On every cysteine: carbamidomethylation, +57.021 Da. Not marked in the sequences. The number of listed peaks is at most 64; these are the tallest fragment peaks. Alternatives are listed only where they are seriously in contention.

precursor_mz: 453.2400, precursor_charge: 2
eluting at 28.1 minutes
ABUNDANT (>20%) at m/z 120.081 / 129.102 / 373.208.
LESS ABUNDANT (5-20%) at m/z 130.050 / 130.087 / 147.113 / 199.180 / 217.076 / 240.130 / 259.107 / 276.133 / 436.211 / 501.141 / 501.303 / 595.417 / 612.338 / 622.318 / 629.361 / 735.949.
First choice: (+42.01)-SFQKPEK
Probability: 99%
Could also be: none found
PTMs: acetylation on the N-terminus
Chemical formula: C41H64N10O13
Calculated mass: 904.4654 Da
Matched intensity: 74%
From protein: 40S ribosomal protein S20 (RPS20, A0A229Y7Z9)
Residues: 2-8
Species: Aspergillus fumigatus
Observed mass: 904.465 Da
Stretches of unproven order: P5-E6
Assigned peaks:
147.113	y1
373.208	y3
501.303	y4
629.361	y5
130.050	b1
129.102	y1-H2O
130.087	y1-NH3
612.338	y5-NH3
259.107	b2-H2O
276.133	int FQ
120.081	imm F

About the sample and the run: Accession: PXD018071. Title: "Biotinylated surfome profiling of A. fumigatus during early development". This one is from Aspergillus fumigatus CEA10. Sample conditions: strain: CEA10; extract: SDS buffer extract. Cleavage enzyme: trypsin. Spectra from Q Exactive HF.